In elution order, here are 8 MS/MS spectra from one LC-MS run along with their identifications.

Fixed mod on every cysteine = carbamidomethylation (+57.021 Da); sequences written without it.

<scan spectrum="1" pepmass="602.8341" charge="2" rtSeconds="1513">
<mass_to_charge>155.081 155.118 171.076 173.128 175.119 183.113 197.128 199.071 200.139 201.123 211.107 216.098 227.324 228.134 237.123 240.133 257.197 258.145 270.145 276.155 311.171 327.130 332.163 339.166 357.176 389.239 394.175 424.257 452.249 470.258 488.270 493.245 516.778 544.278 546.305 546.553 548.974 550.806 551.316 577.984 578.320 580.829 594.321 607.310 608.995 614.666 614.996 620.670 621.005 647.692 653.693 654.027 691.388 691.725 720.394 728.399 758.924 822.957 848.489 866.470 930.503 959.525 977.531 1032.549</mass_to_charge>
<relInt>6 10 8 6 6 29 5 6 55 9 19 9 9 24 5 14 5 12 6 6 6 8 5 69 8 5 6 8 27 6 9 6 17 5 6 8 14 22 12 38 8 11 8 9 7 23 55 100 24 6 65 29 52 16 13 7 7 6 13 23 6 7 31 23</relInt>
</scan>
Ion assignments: 276.155 -> y2 +EK, 389.239 -> y3 +L, 607.310 -> y5 +SM, 720.394 -> y6 +I, 848.489 -> y7 +K, 977.531 -> y8 +E, 228.134 -> b2 +NI, 357.176 -> b3 +E, 258.145 -> y2-H2O, 959.525 -> y8-H2O, 211.107 -> b2-NH3, 339.166 -> b3-H2O, 200.139 -> a2, 594.321 -> precursor-NH3^2, 332.163 -> internal ISM
Match: NIEKISMLEK
Certainty: 0.99
Close rivals: -
Modified residues: none

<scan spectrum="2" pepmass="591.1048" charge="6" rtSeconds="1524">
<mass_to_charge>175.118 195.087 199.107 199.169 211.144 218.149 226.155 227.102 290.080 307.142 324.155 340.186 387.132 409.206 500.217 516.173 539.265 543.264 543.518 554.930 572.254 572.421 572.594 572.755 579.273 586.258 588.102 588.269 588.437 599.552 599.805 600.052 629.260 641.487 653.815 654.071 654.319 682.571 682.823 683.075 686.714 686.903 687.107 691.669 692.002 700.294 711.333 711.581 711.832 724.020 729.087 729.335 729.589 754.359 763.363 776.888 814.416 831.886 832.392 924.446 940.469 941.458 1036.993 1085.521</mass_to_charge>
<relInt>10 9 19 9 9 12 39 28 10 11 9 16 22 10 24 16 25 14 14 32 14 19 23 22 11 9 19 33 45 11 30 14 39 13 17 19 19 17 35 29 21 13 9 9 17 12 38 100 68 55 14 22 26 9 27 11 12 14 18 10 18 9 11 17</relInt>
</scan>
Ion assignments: 307.142 -> y2 +CK, 754.359 -> y5 +RYQ, 940.469 -> y7 +SV, 539.265 -> y8^2 +H, 763.363 -> y12^2, 831.886 -> y13^2 +H, 554.930 -> y13^3, 1036.993 -> y17^2, 691.669 -> y17^3, 1085.521 -> y18^2 +P, 724.020 -> y18^3, 572.254 -> y29^6, 211.144 -> b2 +LP, 340.186 -> b3 +E, 500.217 -> b4 +C, 629.260 -> b5 +E, 700.294 -> b6 +A, 588.102 -> precursor-H2O^6, 588.269 -> precursor-NH3^6, 324.155 -> internal PPE, 387.132 -> internal PEC, 516.173 -> internal PECE, 572.421 -> y29^6+i, 572.594 -> y29^6+2i, 588.437 -> precursor-NH3^6+i, 692.002 -> y17^3+i, 832.392 -> y13^2+i
Match: LPECEADDGCPKPPEIAHGYVEHSVRYQCK
Certainty: 0.90
Close rivals: -
Modified residues: only the fixed ones

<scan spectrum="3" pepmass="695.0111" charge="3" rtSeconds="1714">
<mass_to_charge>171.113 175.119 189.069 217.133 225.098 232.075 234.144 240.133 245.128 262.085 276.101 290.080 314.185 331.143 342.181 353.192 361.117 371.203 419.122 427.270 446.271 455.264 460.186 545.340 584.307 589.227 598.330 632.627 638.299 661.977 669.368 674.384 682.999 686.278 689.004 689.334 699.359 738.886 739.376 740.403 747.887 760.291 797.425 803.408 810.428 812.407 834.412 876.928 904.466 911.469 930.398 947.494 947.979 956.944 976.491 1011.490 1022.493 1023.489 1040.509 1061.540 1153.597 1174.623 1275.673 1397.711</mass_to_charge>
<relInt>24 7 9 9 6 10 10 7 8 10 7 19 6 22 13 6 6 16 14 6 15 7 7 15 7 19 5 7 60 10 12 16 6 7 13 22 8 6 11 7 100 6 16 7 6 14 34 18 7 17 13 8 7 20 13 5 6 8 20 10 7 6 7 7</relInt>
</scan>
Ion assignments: 175.119 -> y1 +R, 446.271 -> y4 +GTI, 545.340 -> y5 +V, 674.384 -> y6 +E, 834.412 -> y7 +C, 947.494 -> y8 +I, 1061.540 -> y9 +N, 1174.623 -> y10 +L, 1275.673 -> y11 +T, 810.428 -> y14^2 +SEK, 904.466 -> y16^2 +ST, 947.979 -> y17^2 +S, 976.491 -> y18^2 +G, 189.069 -> b2 +MG, 276.101 -> b3 +S, 689.004 -> precursor-H2O^3, 689.334 -> precursor-NH3^3
Match: MGSSTSEKTLNICEVGTIR
Certainty: 0.99
Close rivals: -
Modified residues: only the fixed ones
Likely co-fragmented peptide: VACEEPPFIENGAANLHSK, 3+, precursor 695.00. Ions: 171.113 -> b2, 234.144 -> y2, 331.143 -> b3, 371.203 -> y3, 460.186 -> b4, 589.227 -> b5, 598.330 -> y5, 669.368 -> y6, 686.278 -> b6, 740.403 -> y7, 797.425 -> y8, 911.469 -> y9, 930.398 -> b8, 1040.509 -> y10, 1153.597 -> y11, 1397.711 -> y13

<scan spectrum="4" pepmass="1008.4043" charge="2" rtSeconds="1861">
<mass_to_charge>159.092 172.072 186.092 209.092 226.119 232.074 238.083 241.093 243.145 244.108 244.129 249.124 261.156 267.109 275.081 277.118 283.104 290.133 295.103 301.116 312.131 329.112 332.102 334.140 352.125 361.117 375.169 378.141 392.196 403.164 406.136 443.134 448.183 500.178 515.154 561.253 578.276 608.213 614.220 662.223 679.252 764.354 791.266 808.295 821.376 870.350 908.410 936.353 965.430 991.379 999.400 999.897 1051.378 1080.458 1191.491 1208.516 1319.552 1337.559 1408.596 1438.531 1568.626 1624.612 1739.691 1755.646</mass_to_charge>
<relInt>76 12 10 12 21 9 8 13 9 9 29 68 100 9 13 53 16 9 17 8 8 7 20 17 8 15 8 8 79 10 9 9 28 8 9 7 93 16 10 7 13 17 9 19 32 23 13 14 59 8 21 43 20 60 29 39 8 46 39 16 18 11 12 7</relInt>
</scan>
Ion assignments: 261.156 -> y2 +NK, 392.196 -> y3 +M, 578.276 -> y4 +W, 764.354 -> y5 +W, 821.376 -> y6 +G, 908.410 -> y7 +S, 965.430 -> y8 +G, 1080.458 -> y9 +D, 1208.516 -> y10 +Q, 1337.559 -> y11 +E, 1408.596 -> y12 +A, 1568.626 -> y13 +C, 1739.691 -> y15 +GN, 870.350 -> y15^2, 277.118 -> b2 +FE, 334.140 -> b3 +G, 448.183 -> b4 +N, 608.213 -> b5 +C, 679.252 -> b6 +A, 808.295 -> b7 +E, 936.353 -> b8 +Q, 1051.378 -> b9 +D, 1438.531 -> b13, 1624.612 -> b14 +W, 1755.646 -> b15 +M, 243.145 -> y2-H2O, 244.129 -> y2-NH3, 375.169 -> y3-NH3, 561.253 -> y4-NH3, 1191.491 -> y10-NH3, 1319.552 -> y11-H2O, 662.223 -> b6-NH3, 791.266 -> b7-NH3, 249.124 -> a2, 999.400 -> precursor-H2O^2, 999.897 -> precursor-NH3^2, 172.072 -> internal GN, 232.074 -> internal CA, 244.108 -> internal GW, 275.081 -> internal NC, 283.104 -> internal EGN-H2O, 301.116 -> internal EGN, 332.102 -> internal GNC, 361.117 -> internal CAE, 159.092 -> imm W
Match: FEGNCAEQDGSGWWMNK
Certainty: 0.99
Close rivals: -
Modified residues: only the fixed ones

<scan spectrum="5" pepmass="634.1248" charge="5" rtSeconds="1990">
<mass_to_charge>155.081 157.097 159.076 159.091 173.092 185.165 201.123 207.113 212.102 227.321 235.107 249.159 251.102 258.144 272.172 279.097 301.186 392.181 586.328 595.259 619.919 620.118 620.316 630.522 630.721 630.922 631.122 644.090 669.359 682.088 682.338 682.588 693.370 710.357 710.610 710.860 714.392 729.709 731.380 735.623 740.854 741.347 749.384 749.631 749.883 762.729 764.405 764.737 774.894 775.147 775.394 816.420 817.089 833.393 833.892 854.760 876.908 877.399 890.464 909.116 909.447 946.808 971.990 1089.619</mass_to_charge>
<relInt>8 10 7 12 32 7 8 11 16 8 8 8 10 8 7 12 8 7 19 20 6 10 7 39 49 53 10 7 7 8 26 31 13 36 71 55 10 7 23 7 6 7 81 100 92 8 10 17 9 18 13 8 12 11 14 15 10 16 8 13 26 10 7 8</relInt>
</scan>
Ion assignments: 1089.619 -> y10, 890.464 -> y15^2, 971.990 -> y16^2 +Y, 816.420 -> y20^3, 854.760 -> y21^3 +D, 909.116 -> y22^3 +Y, 946.808 -> y23^3 +L, 619.919 -> y26^5 +TGV, 173.092 -> b2 +AT, 155.081 -> b2-H2O, 212.102 -> b3-H2O, 630.522 -> precursor-H2O^5, 630.721 -> precursor-NH3^5, 159.091 -> imm W, 620.118 -> y26^5+i, 620.316 -> y26^5+2i, 630.922 -> precursor-NH3^5+i, 631.122 -> precursor-NH3^5+2i, 909.447 -> y22^3+i
Match: ATGVLYDYVNKYHWEHTGLTLREVSSK
Certainty: 0.90
Close rivals: -
Modified residues: none

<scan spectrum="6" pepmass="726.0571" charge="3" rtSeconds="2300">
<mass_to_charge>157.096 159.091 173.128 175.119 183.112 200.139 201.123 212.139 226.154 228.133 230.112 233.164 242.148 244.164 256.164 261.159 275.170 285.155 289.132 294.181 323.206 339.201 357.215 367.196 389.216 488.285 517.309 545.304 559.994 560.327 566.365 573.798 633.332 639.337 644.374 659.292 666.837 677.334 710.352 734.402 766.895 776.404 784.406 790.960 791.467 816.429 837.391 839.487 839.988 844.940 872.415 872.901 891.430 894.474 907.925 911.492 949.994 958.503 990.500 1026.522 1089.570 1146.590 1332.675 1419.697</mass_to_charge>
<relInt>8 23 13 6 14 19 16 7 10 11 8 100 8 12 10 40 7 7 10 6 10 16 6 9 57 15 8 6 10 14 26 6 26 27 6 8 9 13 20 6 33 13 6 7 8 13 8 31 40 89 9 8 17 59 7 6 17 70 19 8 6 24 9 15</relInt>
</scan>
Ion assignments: 275.170 -> y2 +QK, 517.309 -> y4 +KN, 677.334 -> y5 +C, 776.404 -> y6 +V, 891.430 -> y7 +D, 990.500 -> y8 +V, 1089.570 -> y9 +V, 1146.590 -> y10 +G, 573.798 -> y10^2, 1332.675 -> y11 +W, 666.837 -> y11^2, 1419.697 -> y12 +S, 710.352 -> y12^2, 766.895 -> y13^2 +I, 816.429 -> y14^2 +V, 844.940 -> y15^2 +G, 958.503 -> y17^2 +QV, 639.337 -> y17^3, 261.159 -> b2 +FI, 389.216 -> b3 +Q, 488.285 -> b4 +V, 545.304 -> b5 +G, 644.374 -> b6 +V, 894.474 -> b16^2, 949.994 -> y17-NH3^2, 233.164 -> a2, 157.096 -> internal VG, 173.128 -> internal IS-CO, 183.112 -> internal IS-H2O, 200.139 -> internal QV-CO, 201.123 -> internal IS, 228.133 -> internal QV, 242.148 -> internal IQ, 256.164 -> internal VGV, 285.155 -> internal QVG, 289.132 -> internal CK, 357.215 -> internal GVIS, 159.091 -> imm W
Match: FIQVGVISWGVVDVCKNQK
Certainty: 0.99
Close rivals: -
Modified residues: only the fixed ones

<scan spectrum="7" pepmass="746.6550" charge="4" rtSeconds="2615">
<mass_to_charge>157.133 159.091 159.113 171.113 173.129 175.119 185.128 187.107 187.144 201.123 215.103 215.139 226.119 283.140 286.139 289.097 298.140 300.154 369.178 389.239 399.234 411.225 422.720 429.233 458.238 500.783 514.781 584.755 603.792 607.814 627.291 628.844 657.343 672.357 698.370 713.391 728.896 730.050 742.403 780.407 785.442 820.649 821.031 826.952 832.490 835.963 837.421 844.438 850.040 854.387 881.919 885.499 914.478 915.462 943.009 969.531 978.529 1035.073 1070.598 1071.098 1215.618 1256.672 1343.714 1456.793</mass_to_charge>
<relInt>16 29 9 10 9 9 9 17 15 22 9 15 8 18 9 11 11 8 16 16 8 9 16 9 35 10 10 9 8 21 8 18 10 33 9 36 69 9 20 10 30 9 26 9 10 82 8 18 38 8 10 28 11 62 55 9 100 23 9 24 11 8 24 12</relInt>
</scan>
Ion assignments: 389.239 -> y3 +LEK, 1256.672 -> y11, 628.844 -> y11^2, 1343.714 -> y12 +S, 672.357 -> y12^2, 1456.793 -> y13 +L, 728.896 -> y13^2, 785.442 -> y14^2 +L, 835.963 -> y15^2 +T, 885.499 -> y16^2 +V, 943.009 -> y17^2 +D, 978.529 -> y18^2 +A, 1035.073 -> y19^2 +I, 1070.598 -> y20^2 +A, 399.234 -> b4, 713.391 -> b8, 844.438 -> b9 +M, 422.720 -> b9^2, 915.462 -> b10 +A, 458.238 -> b10^2, 514.781 -> b11^2 +I, 607.814 -> b13^2 +AD, 657.343 -> b14^2 +V, 826.952 -> y15-H2O^2, 969.531 -> y18-H2O^2, 283.140 -> b3-NH3, 742.403 -> precursor-NH3^4, 157.133 -> internal AI-CO, 171.113 -> internal GL, 173.129 -> internal LS-CO, 185.128 -> internal AI, 187.107 -> internal DV-CO, 187.144 -> internal TL-CO, 201.123 -> internal LS, 215.103 -> internal DV, 215.139 -> internal TL, 286.139 -> internal ADV, 300.154 -> internal IAD, 429.233 -> internal DVTL
Match: NGKVGLSGMAIADVTLLSGFHALRADLEK
Certainty: 0.90
Close rivals: -
Modified residues: none

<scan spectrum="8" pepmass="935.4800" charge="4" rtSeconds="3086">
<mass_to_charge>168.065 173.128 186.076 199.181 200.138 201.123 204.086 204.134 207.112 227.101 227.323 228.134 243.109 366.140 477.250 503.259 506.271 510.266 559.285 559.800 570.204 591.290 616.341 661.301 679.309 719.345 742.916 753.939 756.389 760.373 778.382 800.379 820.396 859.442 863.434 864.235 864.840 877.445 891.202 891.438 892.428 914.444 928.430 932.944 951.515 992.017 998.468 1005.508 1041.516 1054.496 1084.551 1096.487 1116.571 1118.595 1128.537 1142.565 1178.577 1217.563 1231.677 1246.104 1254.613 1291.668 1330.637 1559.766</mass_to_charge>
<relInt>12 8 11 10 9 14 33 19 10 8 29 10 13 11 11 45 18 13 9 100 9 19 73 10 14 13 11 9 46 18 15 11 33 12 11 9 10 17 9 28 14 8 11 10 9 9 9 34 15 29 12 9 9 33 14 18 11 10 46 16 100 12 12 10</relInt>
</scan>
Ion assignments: 204.134 -> y2 +GK, 477.250 -> y4 +CL, 591.290 -> y5 +N, 719.345 -> y6 +Q, 820.396 -> y7 +T, 891.438 -> y8 +A, 1054.496 -> y9 +Y, 1217.563 -> y10 +Y, 1330.637 -> y11 +L, 1559.766 -> y14 +GTA, 1254.613 -> y23^2, 679.309 -> b6, 778.382 -> b7 +V, 877.445 -> b8 +V, 1005.508 -> b9 +Q, 503.259 -> b9^2, 1118.595 -> b10 +L, 559.800 -> b10^2, 1231.677 -> b11 +L, 616.341 -> b11^2, 742.916 -> b14^2 +PGV, 1246.104 -> y23-NH3^2, 661.301 -> b6-H2O, 760.373 -> b7-H2O, 859.442 -> b8-H2O, 200.138 -> internal VQ-CO, 228.134 -> internal VQ, 243.109 -> internal QN, 559.285 -> internal PGVGTF
Match: EQAVHNVVQLLPGVGTFYNLGTALYYATQNCLGK
Certainty: 0.99
Close rivals: -
Modified residues: only the fixed ones

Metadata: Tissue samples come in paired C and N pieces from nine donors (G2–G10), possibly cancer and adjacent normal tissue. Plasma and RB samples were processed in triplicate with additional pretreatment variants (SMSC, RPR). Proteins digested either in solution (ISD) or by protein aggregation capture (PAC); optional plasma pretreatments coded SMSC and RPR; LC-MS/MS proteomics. Conditions of this sample: material: plasma. The digestion used trypsin. Fragment ions were generated by HCD.